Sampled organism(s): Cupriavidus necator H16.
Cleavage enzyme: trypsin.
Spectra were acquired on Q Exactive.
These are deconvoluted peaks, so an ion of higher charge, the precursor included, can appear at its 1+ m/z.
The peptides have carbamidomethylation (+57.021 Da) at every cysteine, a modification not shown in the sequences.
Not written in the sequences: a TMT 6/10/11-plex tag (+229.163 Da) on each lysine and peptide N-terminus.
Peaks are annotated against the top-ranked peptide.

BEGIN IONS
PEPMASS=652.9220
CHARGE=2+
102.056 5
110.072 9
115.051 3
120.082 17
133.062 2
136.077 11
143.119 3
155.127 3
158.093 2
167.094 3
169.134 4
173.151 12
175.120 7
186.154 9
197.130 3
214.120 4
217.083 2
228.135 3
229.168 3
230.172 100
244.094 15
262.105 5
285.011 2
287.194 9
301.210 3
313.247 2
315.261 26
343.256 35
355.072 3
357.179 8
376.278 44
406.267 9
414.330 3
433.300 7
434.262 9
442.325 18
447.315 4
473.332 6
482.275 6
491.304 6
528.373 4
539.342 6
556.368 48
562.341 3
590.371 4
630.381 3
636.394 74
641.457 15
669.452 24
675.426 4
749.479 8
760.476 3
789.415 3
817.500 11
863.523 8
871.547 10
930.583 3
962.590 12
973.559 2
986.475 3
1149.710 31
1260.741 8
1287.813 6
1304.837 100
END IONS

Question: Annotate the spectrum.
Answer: 376.278 is y1, 539.342 is y2, 636.394 is y3, 749.479 is y4, 863.523 is y5, 962.590 is y6, 343.256 is b1, 442.325 is b2, 556.368 is b3, 669.452 is b4, 315.261 is a1, 414.330 is a2, 528.373 is a3, 641.457 is a4, 1304.837 is p, 136.077 is immonium Y, 230.172 is intact tag

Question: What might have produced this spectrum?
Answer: IVNIPYK - confident